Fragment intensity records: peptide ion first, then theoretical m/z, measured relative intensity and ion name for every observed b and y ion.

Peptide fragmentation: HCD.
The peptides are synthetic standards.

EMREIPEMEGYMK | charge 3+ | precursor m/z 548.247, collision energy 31
- 147.113|26 = y1
- 261.090|7 = b2
- 278.153|20 = y2
- 330.163|3 = b5^2+
- 378.689|13 = b6^2+
- 379.664|5 = y6^2+
- 417.191|6 = b3
- 441.217|6 = y3
- 443.210|5 = b7^2+
- 492.712|68 = y8^2+
- 498.238|44 = y4
- 508.731|2 = b8^2+
- 546.234|50 = b4
- 573.252|1 = b9^2+
- 627.281|45 = y5
- 659.318|100 = b5
- 691.826|5 = y11^2+
- 756.371|4 = b6
- 757.346|5 = y12^2+
- 758.321|63 = y6
- 885.413|39 = b7
- 887.364|35 = y7
- 984.417|35 = y8
- 1016.454|5 = b8
- 1202.518|2 = b10

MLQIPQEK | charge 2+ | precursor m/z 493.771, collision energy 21
- 147.113|7 = y1
- 245.132|72 = b2
- 251.137|4 = y4^2+
- 276.155|5 = y2
- 371.708|25 = y6^2+
- 373.190|64 = b3
- 428.250|18 = y7^2+
- 486.274|17 = b4
- 501.267|85 = y4
- 614.351|49 = y5
- 742.409|100 = y6
- 840.428|2 = b7
- 855.493|17 = y7

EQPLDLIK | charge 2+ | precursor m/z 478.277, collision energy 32
- 147.113|13 = y1
- 258.108|13 = b2
- 260.197|8 = y2
- 349.726|53 = y6^2+
- 373.281|11 = y3
- 488.308|21 = y4
- 601.392|13 = y5
- 698.445|100 = y6

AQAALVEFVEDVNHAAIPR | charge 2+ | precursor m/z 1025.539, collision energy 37
- 175.119|14 = y1
- 200.103|69 = b2
- 271.140|100 = b3
- 272.172|44 = y2
- 342.177|41 = b4
- 385.256|8 = y3
- 455.261|19 = b5
- 456.293|15 = y4
- 527.330|17 = y5
- 554.330|6 = b6
- 664.389|14 = y6
- 683.372|3 = b7
- 778.432|20 = y7
- 830.441|4 = b8
- 877.500|53 = y8
- 992.527|27 = y9
- 1121.570|41 = y10
- 1220.638|35 = y11
- 1367.707|44 = y12
- 1496.749|45 = y13
- 1595.818|31 = y14
- 1708.902|10 = y15

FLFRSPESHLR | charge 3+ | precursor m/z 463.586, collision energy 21
- 175.119|1 = y1
- 213.135|2 = y3^2+
- 256.651|8 = y4^2+
- 261.160|11 = b2
- 288.203|2 = y2
- 369.698|1 = y6^2+
- 425.262|2 = y3
- 439.232|2 = b7^2+
- 491.265|3 = y8^2+
- 512.294|6 = y4
- 551.277|1 = b9^2+
- 564.799|100 = y9^2+
- 621.341|27 = y10^2+
- 641.337|1 = y5
- 877.457|3 = b7

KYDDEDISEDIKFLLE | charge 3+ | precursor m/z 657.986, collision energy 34
- 148.060|100 = y1
- 261.145|36 = y2
- 292.166|4 = b2
- 407.193|11 = b3
- 483.706|2 = b8^2+
- 522.219|15 = b4
- 649.392|19 = y5
- 651.262|11 = b5
- 762.476|8 = y6
- 766.289|84 = b6
- 783.383|6 = y13^2+
- 799.865|25 = b13^2+
- 856.407|12 = b14^2+
- 877.503|12 = y7
- 879.373|35 = b7
- 966.405|9 = b8
- 1006.546|4 = y8
- 1093.578|6 = y9
- 1095.448|7 = b9
- 1210.475|22 = b10
- 1323.559|15 = b11

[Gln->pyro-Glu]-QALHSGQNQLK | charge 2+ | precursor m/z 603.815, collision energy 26
- 147.113|34 = y1
- 260.197|24 = y2
- 296.160|1 = b3
- 353.169|2 = b7^2+
- 388.255|5 = y3
- 410.191|12 = b8^2+
- 433.219|73 = b4
- 456.238|100 = y8^2+
- 474.220|19 = b9^2+
- 502.298|8 = y4
- 512.780|21 = y9^2+
- 520.251|30 = b5
- 530.762|5 = b10^2+
- 548.299|1 = y10^2+
- 577.273|5 = b6
- 630.357|4 = y5
- 687.378|36 = y6
- 705.331|12 = b7
- 774.410|72 = y7
- 819.374|9 = b8
- 911.469|6 = y8
- 947.433|25 = b9
- 1060.517|20 = b10

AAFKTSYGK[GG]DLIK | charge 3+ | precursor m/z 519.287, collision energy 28
- 143.081|22 = b2
- 147.113|23 = y1
- 260.197|8 = y2
- 290.150|2 = b3
- 365.727|8 = y5^2+
- 373.281|6 = y3
- 394.237|8 = y6^2+
- 418.245|2 = b4
- 475.769|4 = y7^2+
- 488.308|11 = y4
- 519.293|51 = b5
- 534.777|2 = b9^2+
- 569.809|3 = y9^2+
- 592.291|4 = b10^2+
- 606.325|12 = b6
- 633.856|23 = y10^2+
- 648.833|4 = b11^2+
- 705.375|3 = b12^2+
- 707.390|100 = y11^2+
- 730.446|8 = y5
- 742.909|38 = y12^2+
- 769.388|5 = b7
- 787.467|27 = y6
- 826.409|2 = b8
- 950.531|5 = y7
- 1037.563|7 = y8
- 1138.610|14 = y9

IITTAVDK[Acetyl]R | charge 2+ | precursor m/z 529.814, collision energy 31
- 175.119|2 = y1
- 227.175|24 = b2
- 328.223|4 = b3
- 345.224|26 = y2
- 416.730|1 = y7^2+
- 460.251|8 = y3
- 559.320|16 = y4
- 630.357|23 = y5
- 731.405|24 = y6
- 832.452|100 = y7
- 945.536|6 = y8

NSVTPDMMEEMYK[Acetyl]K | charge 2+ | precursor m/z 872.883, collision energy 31
- 147.113|4 = y1
- 202.082|35 = b2
- 301.151|49 = b3
- 317.218|18 = y2
- 402.198|22 = b4
- 480.282|11 = y3
- 611.322|18 = y4
- 672.288|17 = y10^2+
- 722.811|5 = y11^2+
- 740.365|15 = y5
- 869.407|19 = y6
- 1000.448|16 = y7
- 1131.488|18 = y8
- 1246.515|10 = y9
- 1343.568|100 = y10
- 1444.616|32 = y11

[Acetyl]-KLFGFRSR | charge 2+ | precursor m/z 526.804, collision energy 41
- 171.113|100 = b1
- 175.119|32 = y1
- 262.151|22 = y2
- 284.197|64 = b2
- 311.675|5 = y5^2+
- 318.181|19 = b5^2+
- 385.209|19 = y6^2+
- 418.252|2 = y3
- 431.265|4 = b3
- 441.751|36 = y7^2+
- 565.320|5 = y4
- 622.342|28 = y5
- 769.410|29 = y6
- 791.456|3 = b6
- 882.494|10 = y7

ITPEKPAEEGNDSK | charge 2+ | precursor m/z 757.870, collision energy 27
- 215.139|6 = b2
- 234.145|6 = y2
- 520.236|2 = y5
- 537.757|6 = y10^2+
- 649.279|2 = y6
- 650.804|100 = y12^2+
- 701.328|14 = y13^2+
- 778.321|1 = y7
- 946.411|31 = y9
- 1074.506|5 = y10
- 1281.596|3 = b12
- 1300.602|13 = y12

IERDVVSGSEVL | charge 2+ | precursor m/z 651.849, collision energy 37
- 132.102|14 = y1
- 231.170|13 = y2
- 243.134|2 = b2
- 399.235|3 = b3
- 400.219|2 = b7^2+
- 472.246|3 = b9^2+
- 514.262|11 = b4
- 613.330|13 = b5
- 712.399|33 = b6
- 799.431|12 = b7
- 856.452|18 = b8
- 943.484|23 = b9
- 1072.527|100 = b10
- 1171.595|5 = b11